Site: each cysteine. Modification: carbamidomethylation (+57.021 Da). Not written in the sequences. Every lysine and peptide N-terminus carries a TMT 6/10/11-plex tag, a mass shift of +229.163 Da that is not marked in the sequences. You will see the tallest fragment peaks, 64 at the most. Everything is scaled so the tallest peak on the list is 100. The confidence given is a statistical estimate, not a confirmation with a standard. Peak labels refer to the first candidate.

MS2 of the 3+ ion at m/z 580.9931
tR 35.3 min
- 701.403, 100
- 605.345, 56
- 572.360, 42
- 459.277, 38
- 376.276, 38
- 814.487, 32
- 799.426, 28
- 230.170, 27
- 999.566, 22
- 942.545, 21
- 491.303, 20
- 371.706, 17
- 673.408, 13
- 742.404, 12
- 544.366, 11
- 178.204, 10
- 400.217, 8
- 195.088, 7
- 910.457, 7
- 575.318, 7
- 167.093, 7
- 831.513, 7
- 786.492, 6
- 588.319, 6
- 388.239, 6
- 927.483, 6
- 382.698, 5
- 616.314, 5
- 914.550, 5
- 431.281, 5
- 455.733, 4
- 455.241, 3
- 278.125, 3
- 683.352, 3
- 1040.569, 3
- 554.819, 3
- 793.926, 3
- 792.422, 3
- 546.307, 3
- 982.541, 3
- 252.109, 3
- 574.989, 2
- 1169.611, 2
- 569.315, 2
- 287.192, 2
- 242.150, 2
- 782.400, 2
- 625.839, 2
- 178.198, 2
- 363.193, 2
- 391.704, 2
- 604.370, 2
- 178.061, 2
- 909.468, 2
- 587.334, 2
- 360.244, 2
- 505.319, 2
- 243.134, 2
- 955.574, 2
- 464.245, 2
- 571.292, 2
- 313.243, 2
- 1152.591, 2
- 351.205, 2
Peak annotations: y1 +K at 376.276, y2 +D at 491.303, y3 +N at 605.345, y4 +H at 742.404, y4^2 at 371.706, y5 +G at 799.426, y5^2 at 400.217, y6 +Q at 927.483, y6^2 at 464.245, y7 +L at 1040.569, y8 +E at 1169.611, b1 +G at 287.192, b2 +T at 388.239, b3 +A at 459.277, b4 +I at 572.360, b5 +E at 701.403, b6 +L at 814.487, b7 +Q at 942.545, b8 +G at 999.566, b10^2 +HN at 625.839, b11^2 +D at 683.352, y3-H2O at 587.334, y3-NH3 at 588.319, y4-NH3^2 at 363.193, y5-NH3 at 782.400, y5-NH3^2 at 391.704, y6-H2O at 909.468, y6-NH3 at 910.457, y6-H2O^2 at 455.241, y6-NH3^2 at 455.733, y8-NH3 at 1152.591, b8-NH3 at 982.541, a2 at 360.244, a3 at 431.281, a4 at 544.366, a5 at 673.408, a6 at 786.492, a7 at 914.550, precursor-H2O^3 at 574.989, precursor-NH3^3 at 575.318, internal GH-CO at 167.093, internal GH at 195.088, internal LQ at 242.150, internal IE at 243.134, internal HN at 252.109, whole tag at 230.170
Call: GTAIELQGHNDK (confident)
Modified residues: only the fixed ones | Theoretical neutral mass: 1739.9572 Da | Mass error: +0.2 ppm | Matched intensity: 91% | Bonds covered: 11 of 11 | From protein: WD repeat and FYVE domain-containing protein 2 (Wdfy2, Q8BUB4) | Protein positions: 233-244 | Species: Mus musculus | Stretches of unproven order: none

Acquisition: Sample source (organism): Mus musculus. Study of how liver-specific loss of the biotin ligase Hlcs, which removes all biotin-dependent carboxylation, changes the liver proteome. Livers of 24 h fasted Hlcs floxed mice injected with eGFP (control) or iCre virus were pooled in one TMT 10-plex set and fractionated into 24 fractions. Sample details: run type: fraction series; material: liver; genotype: Hlcs floxed; time: 24 h fasted; tmt mix: eGFP-injected control and iCre-injected Hlcs liver knockout; fraction: 14. Protein cleavage by trypsin. Instrument used: Orbitrap Fusion Lumos. Fragmentation used: HCD.